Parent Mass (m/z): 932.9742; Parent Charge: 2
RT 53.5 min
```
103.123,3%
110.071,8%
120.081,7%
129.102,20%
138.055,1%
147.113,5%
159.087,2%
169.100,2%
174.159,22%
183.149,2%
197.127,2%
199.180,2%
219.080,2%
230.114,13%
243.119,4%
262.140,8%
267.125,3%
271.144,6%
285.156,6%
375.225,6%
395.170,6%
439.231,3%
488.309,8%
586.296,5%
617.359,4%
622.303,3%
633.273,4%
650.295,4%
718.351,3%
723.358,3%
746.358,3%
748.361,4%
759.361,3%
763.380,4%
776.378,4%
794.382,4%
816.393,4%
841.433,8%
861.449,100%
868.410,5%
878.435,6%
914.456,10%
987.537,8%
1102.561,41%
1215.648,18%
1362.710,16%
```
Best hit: LGNAM[+15.9949]FIDEQLELLDK (confident)
Formula: C82H133N19O28S; Precursor error: +2.7 ppm; Share of listed intensity explained: 42%; Cleavages seen: 9 of 15; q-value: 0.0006; Stretches of unproven order: L1-N3, A4-M5, E9-E12
Peak annotations: 120.081 -> immonium F, 129.102 -> y_1-H2O, 147.113 -> y_1, 262.140 -> y_2, 285.156 -> b_3, 375.225 -> y_3, 439.231 -> b_5-CH4SO, 488.309 -> y_4, 586.296 -> b_6-CH4SO, 622.303 -> a_6, 633.273 -> b_6-NH3, 650.295 -> b_6, 746.358 -> b_7-NH3, 763.380 -> b_7, 987.537 -> y_8, 1102.561 -> y_9, 1215.648 -> y_10, 1362.710 -> y_11

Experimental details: Proteins were cut into peptides with trypsin.